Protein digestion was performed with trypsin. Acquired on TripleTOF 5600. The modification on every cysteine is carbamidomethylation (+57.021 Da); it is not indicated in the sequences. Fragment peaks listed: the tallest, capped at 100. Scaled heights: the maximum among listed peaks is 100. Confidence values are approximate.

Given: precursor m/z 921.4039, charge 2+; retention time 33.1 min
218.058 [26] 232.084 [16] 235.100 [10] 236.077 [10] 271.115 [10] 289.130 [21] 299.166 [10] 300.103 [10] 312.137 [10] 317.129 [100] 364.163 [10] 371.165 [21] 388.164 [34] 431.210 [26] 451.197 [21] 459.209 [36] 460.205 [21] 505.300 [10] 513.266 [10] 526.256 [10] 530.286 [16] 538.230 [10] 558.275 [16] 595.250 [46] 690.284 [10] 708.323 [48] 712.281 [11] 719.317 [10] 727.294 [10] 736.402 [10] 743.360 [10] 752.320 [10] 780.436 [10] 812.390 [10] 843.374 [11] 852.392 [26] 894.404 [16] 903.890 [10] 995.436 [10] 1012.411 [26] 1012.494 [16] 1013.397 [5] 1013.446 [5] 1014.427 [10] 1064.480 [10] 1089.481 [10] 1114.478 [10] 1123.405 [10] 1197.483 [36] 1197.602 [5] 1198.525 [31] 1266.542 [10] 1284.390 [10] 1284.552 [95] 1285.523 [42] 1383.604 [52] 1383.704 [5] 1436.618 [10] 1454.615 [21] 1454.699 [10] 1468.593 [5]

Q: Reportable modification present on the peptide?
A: No reportable modification.

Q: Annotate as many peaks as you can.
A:
y3+	364.163
y4+	451.197
y5+	538.230
y6+	595.250
y7+	708.323
y9+	852.392
y10+	1012.411
y12+	1197.483
y13+	1284.552
y14+	1383.604
y15+	1454.615
b2+	218.058
b3+	317.129
b4+	388.164
b5+	459.209
b6+	558.275
y13-H2O+	1266.542
y15-H2O+	1436.618
y15-NH3++	719.317
a3+	289.130
a5+	431.210

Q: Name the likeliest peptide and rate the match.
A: CGVAAVSGQCGSLGSSCGK
Estimated confidence: almost certain, 99%
Alternative assignments: none in contention